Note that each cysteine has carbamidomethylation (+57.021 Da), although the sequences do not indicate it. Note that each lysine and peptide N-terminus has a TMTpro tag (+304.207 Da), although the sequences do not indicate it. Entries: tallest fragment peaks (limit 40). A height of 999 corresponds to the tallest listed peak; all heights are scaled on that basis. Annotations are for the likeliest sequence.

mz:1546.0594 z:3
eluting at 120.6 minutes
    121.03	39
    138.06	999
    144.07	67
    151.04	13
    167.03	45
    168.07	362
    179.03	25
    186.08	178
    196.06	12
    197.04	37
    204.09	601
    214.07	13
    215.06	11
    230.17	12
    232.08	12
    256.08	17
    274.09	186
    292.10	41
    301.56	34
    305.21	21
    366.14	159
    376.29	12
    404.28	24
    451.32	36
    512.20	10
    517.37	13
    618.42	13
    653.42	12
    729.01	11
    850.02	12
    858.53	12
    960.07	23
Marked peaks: ox HexNAc fragment at 138.06; ox HexNAc fragment at 144.07; ox HexNAc-2H2O at 168.07; ox HexNAc-H2O at 186.08; ox HexNAc at 204.09; ox NeuAc-H2O at 274.09; ox NeuAc at 292.10; whole tag at 305.21; ox HexHexNAc at 366.14; a1 at 376.29; b1 at 404.28; y1 at 451.32; ox HexHexNAcFuc at 512.20; b2 at 517.37; b3 at 618.42; y3 at 653.42; Y0++ at 858.53; Y1++ at 960.07
Proposed sequence: VLTLANFTTK carrying about 2920 Da of N-glycan of unsettled composition
Assignment confidence: fairly confident, 90%
Other contenders: none

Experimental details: Source organism: Mus musculus. Conditions of this sample: material: brain. Protein digestion was performed with trypsin. For these measurements the instrument was Q Exactive HF and fragmentation was done by HCD.